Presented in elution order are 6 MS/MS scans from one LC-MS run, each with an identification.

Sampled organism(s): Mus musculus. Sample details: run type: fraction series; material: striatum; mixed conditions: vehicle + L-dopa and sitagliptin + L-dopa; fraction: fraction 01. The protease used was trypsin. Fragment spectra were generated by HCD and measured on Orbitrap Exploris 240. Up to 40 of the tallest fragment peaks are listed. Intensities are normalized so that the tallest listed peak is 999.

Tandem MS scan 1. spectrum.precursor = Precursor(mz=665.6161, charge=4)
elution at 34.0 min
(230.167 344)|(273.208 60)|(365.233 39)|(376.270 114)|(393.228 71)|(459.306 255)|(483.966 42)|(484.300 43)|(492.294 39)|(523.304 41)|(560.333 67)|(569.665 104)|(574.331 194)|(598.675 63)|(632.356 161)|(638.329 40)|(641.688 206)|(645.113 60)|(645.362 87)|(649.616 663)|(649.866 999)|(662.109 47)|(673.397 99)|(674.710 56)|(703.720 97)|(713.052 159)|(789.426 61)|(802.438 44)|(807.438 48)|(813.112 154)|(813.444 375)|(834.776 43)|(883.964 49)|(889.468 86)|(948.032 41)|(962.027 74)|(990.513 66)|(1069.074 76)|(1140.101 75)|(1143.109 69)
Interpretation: (+229.16)-YVNK(+229.16)K(+229.16)EQESEVDM(+15.99)K(+229.16), 99%
Mods: a TMT 6/10/11-plex tag on the N-terminus, a TMT 6/10/11-plex tag on K4, a TMT 6/10/11-plex tag on K5, oxidation on M13 and a TMT 6/10/11-plex tag on K14; Intensity explained: 71%; Bonds covered: 9 of 13; Protein: NADH dehydrogenase [ubiquinone] iron-sulfur protein 8, mitochondrial (Ndufs8, Q8K3J1); Location: 38-51; Neutral mass: 2658.435 Da; Order not fixed by the main ion series: N3-E6, Q7-E8
Labelled peaks: whole tag at 230.167 | a1 at 365.233 | y1 at 376.270 | b1 at 393.228 | y2-CH4SO at 459.306 | b6+++ at 483.966 | b6+++ isotope at 484.300 | b2 at 492.294 | y2 at 523.304 | b8+++ at 569.665 | y3-CH4SO at 574.331 | b9+++ at 598.675 | y3 at 638.329 | b10+++ at 641.688 | parent-CH4SO++++ at 649.616 | parent-CH4SO++++ isotope at 649.866 | y4-CH4SO at 673.397 | b11+++ at 674.710 | b12+++ at 713.052 | y5-CH4SO at 802.438 | y6-CH4SO at 889.468 | b10++ at 962.027 | b12++ at 1069.074

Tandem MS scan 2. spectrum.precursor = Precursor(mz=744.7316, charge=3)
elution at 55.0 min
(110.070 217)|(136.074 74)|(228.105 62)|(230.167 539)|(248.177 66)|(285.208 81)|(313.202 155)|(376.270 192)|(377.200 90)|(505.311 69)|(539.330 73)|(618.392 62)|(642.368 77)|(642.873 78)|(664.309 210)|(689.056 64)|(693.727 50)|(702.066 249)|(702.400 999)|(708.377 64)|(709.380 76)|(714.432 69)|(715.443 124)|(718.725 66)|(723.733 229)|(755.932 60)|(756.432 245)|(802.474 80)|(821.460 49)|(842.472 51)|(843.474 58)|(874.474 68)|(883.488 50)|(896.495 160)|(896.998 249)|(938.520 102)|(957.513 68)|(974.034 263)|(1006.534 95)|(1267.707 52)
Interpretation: (+229.16)-M(+15.99)PM(+15.99)TNIPRVESPLEK(+229.16), 90%
Mods: a TMT 6/10/11-plex tag on the N-terminus, oxidation on M1, oxidation on M3 and a TMT 6/10/11-plex tag on K15; Intensity explained: 24%; Bonds covered: 8 of 14; Protein: Phospholipid phosphatase-related protein type 5 (Plppr5, Q8BJ52); Location: 292-306; Neutral mass: 2231.173 Da; Order not fixed by the main ion series: P2-T4, N5-I6, P7-E10
Labelled peaks: whole tag at 230.167 | y1 at 376.270 | b1 at 377.200 | y2 at 505.311 | y3 at 618.392 | y9++ at 642.368 | y9++ isotope at 642.873 | y4 at 715.443 | y11++ at 755.932 | y5 at 802.474

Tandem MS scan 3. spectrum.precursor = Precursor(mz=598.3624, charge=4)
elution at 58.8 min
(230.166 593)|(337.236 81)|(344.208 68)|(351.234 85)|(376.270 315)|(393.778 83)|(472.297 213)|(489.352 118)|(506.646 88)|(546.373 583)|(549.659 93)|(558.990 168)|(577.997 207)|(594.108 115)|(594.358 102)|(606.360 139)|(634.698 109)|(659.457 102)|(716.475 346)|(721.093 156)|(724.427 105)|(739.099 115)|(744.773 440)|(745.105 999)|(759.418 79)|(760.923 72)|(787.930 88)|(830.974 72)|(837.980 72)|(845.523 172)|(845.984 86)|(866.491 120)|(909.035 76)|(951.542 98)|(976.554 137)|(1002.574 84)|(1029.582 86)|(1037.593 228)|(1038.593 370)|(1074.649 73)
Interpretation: (+229.16)-NK(+229.16)LENK(+229.16)MEGIGLK(+229.16), 99%
Mods: a TMT 6/10/11-plex tag on the N-terminus, a TMT 6/10/11-plex tag on K2, a TMT 6/10/11-plex tag on K6 and a TMT 6/10/11-plex tag on K13; Intensity explained: 52%; Bonds covered: 10 of 12; Protein: PRA1 family protein 3 (Arl6ip5, Q8R5J9); Location: 146-158; Neutral mass: 2389.420 Da; Order not fixed by the main ion series: L3-E4, N5-K6
Labelled peaks: whole tag at 230.166 | b1 at 344.208 | b2++ at 351.234 | y1 at 376.270 | b4++ at 472.297 | y2 at 489.352 | y3 at 546.373 | b8+++ at 558.990 | b9+++ at 577.997 | parent-NH3++++ at 594.108 | parent-NH3++++ isotope at 594.358 | b11+++ at 634.698 | y4 at 659.457 | y5 at 716.475 | y9++ at 724.427 | b8++ at 837.980 | y6 at 845.523 | b9++ at 866.491 | b11++ at 951.542 | y7 at 976.554

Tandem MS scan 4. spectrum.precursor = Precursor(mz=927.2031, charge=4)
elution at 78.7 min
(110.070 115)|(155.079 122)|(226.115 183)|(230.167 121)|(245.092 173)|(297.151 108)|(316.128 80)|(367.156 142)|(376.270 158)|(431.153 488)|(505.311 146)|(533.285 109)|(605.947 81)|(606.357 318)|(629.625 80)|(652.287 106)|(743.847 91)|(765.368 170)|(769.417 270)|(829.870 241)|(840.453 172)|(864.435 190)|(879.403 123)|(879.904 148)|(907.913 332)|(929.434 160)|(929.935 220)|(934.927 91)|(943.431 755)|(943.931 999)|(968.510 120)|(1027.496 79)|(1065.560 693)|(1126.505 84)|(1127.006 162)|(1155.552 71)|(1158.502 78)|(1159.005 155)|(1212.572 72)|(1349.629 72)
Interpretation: (+229.16)-DC(+57.02)FIVYQGHHGDVGAPM(+15.99)ADVILPGAAYTEK(+229.16), 99%
Mods: a TMT 6/10/11-plex tag on the N-terminus, carbamidomethylation on C2, oxidation on M17 and a TMT 6/10/11-plex tag on K30; Intensity explained: 88%; Bonds covered: 20 of 29; Protein: NADH-ubiquinone oxidoreductase 75 kDa subunit, mitochondrial (Ndufs1, Q91VD9); Location: 563-592; Neutral mass: 3704.783 Da; Order not fixed by the main ion series: D1-F3, G11-D12, P16-D19, V20-L22, G24-A25
Labelled peaks: immonium H at 110.070 | int(PG) at 155.079 | int(GAP) at 226.115 | whole tag at 230.167 | int(PM(+15.99)) at 245.092 | int(PGAA) at 297.151 | int(APM(+15.99)) at 316.128 | y1 at 376.270 | int(PM(+15.99)AD) at 431.153 | y2 at 505.311 | y8++ at 533.285 | y3 at 606.357 | b3 at 652.287 | b10++ at 743.847 | b4 at 765.368 | y4 at 769.417 | b12++ at 829.870 | y5 at 840.453 | b5 at 864.435 | b13++ at 879.403 | b13++ isotope at 879.904 | b14++ at 907.913 | b15-NH3++ at 934.927 | b15++ at 943.431 | b15++ isotope at 943.931 | y7 at 968.510 | b6 at 1027.496 | y8 at 1065.560 | b7 at 1155.552 | b19++ at 1158.502 | b19++ isotope at 1159.005 | b8 at 1212.572 | b9 at 1349.629

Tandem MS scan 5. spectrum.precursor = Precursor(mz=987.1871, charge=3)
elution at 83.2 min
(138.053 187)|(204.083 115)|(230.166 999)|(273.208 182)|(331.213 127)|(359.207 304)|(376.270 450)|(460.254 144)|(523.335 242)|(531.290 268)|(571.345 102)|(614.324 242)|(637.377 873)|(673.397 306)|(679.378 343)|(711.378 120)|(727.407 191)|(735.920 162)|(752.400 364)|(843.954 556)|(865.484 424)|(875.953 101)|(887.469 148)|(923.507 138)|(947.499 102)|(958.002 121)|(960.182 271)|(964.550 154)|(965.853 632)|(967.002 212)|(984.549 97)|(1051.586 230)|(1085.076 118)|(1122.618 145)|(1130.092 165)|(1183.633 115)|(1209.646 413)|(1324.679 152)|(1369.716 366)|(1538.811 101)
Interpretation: (+229.16)-ETAM(+15.99)IGK(+229.16)SELTDSASVLDNFK(+229.16), 99%
Mods: a TMT 6/10/11-plex tag on the N-terminus, oxidation on M4, a TMT 6/10/11-plex tag on K7 and a TMT 6/10/11-plex tag on K21; Intensity explained: 65%; Bonds covered: 15 of 20; Protein: Striatin (Strn, O55106); Location: 215-235; Neutral mass: 2958.539 Da; Order not fixed by the main ion series: M4-I5, G6-E9, L10-T11
Labelled peaks: whole tag at 230.166 | a1 at 331.213 | b1 at 359.207 | y1 at 376.270 | b2 at 460.254 | y2 at 523.335 | b3 at 531.290 | b4-CH4SO at 614.324 | y3 at 637.377 | b9++ at 711.378 | b5-CH4SO at 727.407 | y4 at 752.400 | y5 at 865.484 | b12++ at 875.953 | y6 at 964.550 | parent-CH4SO+++ at 965.853 | y7 at 1051.586 | y16++ at 1085.076 | y8 at 1122.618 | y9 at 1209.646 | y10 at 1324.679 | y12 at 1538.811

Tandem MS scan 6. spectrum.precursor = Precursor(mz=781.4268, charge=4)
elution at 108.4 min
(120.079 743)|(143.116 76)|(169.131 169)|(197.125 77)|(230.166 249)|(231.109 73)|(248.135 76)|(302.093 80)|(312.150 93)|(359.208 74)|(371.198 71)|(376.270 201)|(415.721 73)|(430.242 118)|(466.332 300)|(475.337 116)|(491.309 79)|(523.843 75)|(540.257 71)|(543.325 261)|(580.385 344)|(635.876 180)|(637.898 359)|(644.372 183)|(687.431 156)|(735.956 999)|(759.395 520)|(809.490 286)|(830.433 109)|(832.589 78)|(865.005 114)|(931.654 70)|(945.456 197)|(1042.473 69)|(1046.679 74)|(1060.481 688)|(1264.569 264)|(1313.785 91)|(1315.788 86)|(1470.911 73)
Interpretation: (+229.16)-EALTDADDFGLQFPVDLDVK(+229.16)VK(+229.16), 99%
Mods: a TMT 6/10/11-plex tag on the N-terminus, a TMT 6/10/11-plex tag on K20 and a TMT 6/10/11-plex tag on K22; Intensity explained: 90%; Bonds covered: 19 of 21; Protein: Phospholipid scramblase 3 (Plscr3, Q9JIZ9); Location: 247-268; Neutral mass: 3121.678 Da; Order not fixed by the main ion series: F9-G10, L11-Q12
Labelled peaks: immonium F at 120.079 | int(PV-CO) at 169.131 | int(PV) at 197.125 | whole tag at 230.166 | int(DAD) at 302.093 | int(PVD) at 312.150 | b1 at 359.208 | y1 at 376.270 | b2 at 430.242 | y4++ at 466.332 | y2 at 475.337 | y5++ at 523.843 | int(PVDLD) at 540.257 | b3 at 543.325 | y6++ at 580.385 | y7++ at 637.898 | b4 at 644.372 | y8++ at 687.431 | y9++ at 735.956 | b5 at 759.395 | y10++ at 809.490 | b6 at 830.433 | y3 at 832.589 | y11-NH3++ at 865.005 | y4 at 931.654 | b7 at 945.456 | b8-H2O at 1042.473 | y5 at 1046.679 | b8 at 1060.481 | b10 at 1264.569 | y9 at 1470.911